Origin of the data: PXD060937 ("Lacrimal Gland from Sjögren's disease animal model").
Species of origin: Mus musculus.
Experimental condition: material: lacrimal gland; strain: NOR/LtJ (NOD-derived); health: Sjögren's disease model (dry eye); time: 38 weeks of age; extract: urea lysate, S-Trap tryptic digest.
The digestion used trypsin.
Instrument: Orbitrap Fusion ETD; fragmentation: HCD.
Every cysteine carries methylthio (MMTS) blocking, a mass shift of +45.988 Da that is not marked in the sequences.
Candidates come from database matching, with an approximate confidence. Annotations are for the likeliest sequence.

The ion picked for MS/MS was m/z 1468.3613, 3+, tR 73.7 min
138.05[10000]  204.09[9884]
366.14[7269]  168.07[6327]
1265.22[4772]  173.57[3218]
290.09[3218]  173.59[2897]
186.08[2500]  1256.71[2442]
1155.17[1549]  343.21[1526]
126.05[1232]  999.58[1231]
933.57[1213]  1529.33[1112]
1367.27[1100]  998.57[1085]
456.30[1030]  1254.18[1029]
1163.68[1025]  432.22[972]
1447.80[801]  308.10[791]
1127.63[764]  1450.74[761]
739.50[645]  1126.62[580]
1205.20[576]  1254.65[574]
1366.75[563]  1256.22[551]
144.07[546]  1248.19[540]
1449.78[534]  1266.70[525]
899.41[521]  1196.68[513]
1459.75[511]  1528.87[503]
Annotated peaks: none
Putative IDs: not identified
Neutral mass: 4402.062 Da